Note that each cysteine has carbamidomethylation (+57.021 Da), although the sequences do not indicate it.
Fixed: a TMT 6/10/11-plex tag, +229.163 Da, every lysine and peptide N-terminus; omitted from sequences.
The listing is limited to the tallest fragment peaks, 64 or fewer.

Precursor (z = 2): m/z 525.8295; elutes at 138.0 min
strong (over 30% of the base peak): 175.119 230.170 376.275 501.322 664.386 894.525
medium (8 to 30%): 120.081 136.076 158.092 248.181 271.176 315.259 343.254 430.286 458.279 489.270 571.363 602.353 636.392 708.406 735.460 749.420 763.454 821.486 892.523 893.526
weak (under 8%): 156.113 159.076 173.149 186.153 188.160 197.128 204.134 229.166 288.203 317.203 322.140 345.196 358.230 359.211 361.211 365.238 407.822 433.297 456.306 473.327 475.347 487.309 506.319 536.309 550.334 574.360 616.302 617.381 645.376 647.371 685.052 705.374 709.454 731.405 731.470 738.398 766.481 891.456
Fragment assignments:
- cleaved tag, 230.17
- b4, 664.39
- y1, 175.12
- b3, 501.32
- b5, 763.45
- b1, 343.25
- imm Y, 136.08
- y6, 708.41
- a1, 315.26
- a4, 636.39
- y2-NH3, 271.18
- y1-NH3, 158.09
- b2, 430.29
- a5, 735.46
- internal SAY, 322.14
- a3, 473.33
- internal SA, 159.08
- y4, 550.33
- y2, 288.20
Hits:
* LSAYVIR - medium
* LSAYVLR - very low
Measured neutral mass: 1049.644 Da

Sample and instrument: This one is from Homo sapiens. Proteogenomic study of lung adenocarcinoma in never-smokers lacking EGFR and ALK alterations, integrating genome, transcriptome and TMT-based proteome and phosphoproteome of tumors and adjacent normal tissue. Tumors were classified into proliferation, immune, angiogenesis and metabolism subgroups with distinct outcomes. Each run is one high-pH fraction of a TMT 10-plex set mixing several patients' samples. Sample conditions: material: lung tissue; clinical group: never-smoker lung adenocarcinoma without EGFR or ALK alteration; extract: tryptic peptides, high-pH reversed-phase fraction, global proteome; fraction: 18. Proteolytic enzyme: trypsin. Fragmentation: HCD; instrument: Q Exactive.